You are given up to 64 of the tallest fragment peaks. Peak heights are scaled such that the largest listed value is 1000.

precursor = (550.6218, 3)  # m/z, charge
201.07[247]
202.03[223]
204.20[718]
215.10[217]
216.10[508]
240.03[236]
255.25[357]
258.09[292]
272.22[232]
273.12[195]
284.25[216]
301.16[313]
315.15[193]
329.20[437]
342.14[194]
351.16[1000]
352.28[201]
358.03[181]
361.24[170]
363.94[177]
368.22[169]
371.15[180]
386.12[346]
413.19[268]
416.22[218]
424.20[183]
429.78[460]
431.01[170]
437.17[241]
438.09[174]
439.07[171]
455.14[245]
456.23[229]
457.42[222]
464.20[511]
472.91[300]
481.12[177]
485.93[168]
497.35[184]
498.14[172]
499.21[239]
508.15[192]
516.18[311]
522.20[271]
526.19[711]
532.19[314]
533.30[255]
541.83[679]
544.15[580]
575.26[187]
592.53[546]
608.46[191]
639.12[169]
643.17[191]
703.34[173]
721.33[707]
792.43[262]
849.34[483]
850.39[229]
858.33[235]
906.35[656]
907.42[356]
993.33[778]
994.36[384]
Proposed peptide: SAGLSGAISGGAEQLFGK
Match confidence: 0.99
Chemical formula: C71H116N20O25 | Monoisotopic mass: 1648.8420 Da | Precursor error: +0.9 ppm | Intensity explained: 54% | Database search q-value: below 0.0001 | Source protein: Probable protein-export membrane protein SecG (secG, O32233) | Species: Bacillus subtilis | Precursor neutral mass: 1648.844 Da | Residues the ladder does not order: S1-G3, G6-A7, G17-K18
Ions assigned:
ion	m/z
y2	204.20
b3	216.10
b4	329.20
y3	351.16
y3 M+1	352.28
y6 2+	361.24
b5	416.22
b11 2+	429.78
b6-H2O	455.14
y4	464.20
y10 2+	497.35
b7-H2O	526.19
b7	544.15
y5-NH3	575.26
y5	592.53
y6-H2O	703.34
y6	721.33
y7	792.43
y8	849.34
y8 M+1	850.39
b11	858.33
y9	906.35
y9 M+1	907.42
y10	993.33
y10 M+1	994.36

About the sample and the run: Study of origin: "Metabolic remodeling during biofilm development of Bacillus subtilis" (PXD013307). The biological source of the sample is Bacillus subtilis subsp. subtilis NCIB 3610 = ATCC 6051 = DSM 10. The sample: strain: NCIB 3610; material: pellicle biofilm cells; time: 28 h. The protease used was trypsin. Fragmented using HCD. Fragment m/z values are accurate only to about 0.5.